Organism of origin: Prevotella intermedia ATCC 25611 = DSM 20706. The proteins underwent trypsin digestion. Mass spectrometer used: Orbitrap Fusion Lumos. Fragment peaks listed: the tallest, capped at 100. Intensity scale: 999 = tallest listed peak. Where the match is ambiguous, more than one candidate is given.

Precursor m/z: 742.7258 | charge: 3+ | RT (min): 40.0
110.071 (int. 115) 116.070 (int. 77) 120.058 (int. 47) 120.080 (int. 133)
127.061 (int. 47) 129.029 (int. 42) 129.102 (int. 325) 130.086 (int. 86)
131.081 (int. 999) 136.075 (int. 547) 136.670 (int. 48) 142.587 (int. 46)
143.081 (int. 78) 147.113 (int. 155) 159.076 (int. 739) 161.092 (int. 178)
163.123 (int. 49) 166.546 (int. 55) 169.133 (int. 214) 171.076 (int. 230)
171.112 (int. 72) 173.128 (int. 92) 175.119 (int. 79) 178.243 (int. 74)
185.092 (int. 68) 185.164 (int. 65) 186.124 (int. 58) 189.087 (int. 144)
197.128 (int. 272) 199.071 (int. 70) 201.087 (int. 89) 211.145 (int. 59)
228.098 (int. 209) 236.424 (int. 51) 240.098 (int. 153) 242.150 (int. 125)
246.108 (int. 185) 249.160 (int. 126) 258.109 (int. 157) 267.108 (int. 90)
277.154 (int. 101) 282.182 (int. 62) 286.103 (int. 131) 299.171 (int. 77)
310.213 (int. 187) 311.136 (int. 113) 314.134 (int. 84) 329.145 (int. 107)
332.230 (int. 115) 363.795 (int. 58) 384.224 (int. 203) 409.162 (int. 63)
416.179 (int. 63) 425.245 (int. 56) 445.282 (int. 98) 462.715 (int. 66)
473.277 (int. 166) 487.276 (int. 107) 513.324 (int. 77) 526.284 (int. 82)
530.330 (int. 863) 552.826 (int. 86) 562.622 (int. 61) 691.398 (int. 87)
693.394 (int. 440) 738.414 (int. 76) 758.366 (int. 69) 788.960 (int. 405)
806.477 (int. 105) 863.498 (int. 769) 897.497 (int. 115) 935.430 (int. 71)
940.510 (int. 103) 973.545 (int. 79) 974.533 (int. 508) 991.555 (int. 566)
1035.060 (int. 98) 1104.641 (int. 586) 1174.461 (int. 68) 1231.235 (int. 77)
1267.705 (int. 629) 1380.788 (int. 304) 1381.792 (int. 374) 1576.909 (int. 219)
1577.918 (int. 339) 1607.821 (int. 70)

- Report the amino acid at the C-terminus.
  K, that is, lysine.

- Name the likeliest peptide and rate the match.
  SASTSSEPVLYIQGIYPTGKK
Reliability: very strong

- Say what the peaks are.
  - y1 +K, 147.113
- y3 +GK, 332.230
- y5 +PT, 530.330
- y6 +Y, 693.394
- y7 +I, 806.477
- y8 +G, 863.498
- y9 +Q, 991.555
- y10 +I, 1104.641
- y10^2+, 552.826
- y11 +Y, 1267.705
- y12 +L, 1380.788
- y14 +PV, 1576.909
- y14^2+, 788.960
- y17^2+ +SSE, 940.510
- b2 +SA, 159.076
- b3 +S, 246.108
- y1-18, 129.102
- y1-17, 130.086
- y9-18, 973.545
- y9-17, 974.533
- y9-18^2+, 487.276
- b3-18, 228.098
- b4-18, 329.145
- b5-18, 416.179
- a2, 131.081
- internal-ST-28, 161.092
- internal-PV-28, 169.133
- internal-ST-18, 171.076
- internal-GI, 171.112
- internal-GK, 186.124
- internal-ST, 189.087
- internal-PV, 197.128
- internal-IQ, 242.150
- internal-LY-28, 249.160
- internal-LY, 277.154
- internal-IQG, 299.171
- internal-PVL, 310.213
- internal-SEP, 314.134
- internal-PTGK, 384.224
- internal-PVLY, 473.277
- imm(Y), 136.075
- y12 isotope, 1381.792
- y14 isotope, 1577.918